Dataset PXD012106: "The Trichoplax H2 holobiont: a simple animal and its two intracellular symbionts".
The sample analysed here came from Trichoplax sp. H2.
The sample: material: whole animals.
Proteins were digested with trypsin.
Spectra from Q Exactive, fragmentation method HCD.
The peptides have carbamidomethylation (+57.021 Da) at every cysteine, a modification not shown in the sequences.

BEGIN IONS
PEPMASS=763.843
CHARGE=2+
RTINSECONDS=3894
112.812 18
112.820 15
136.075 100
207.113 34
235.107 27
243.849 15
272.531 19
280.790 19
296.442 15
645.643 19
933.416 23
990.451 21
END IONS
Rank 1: YATNSGPAQTEMEK (confidence 60%)
Annotated peaks:
ion	m/z
Imm-Y	136.075
a2	207.113
b2	235.107
y8	933.416
y9	990.451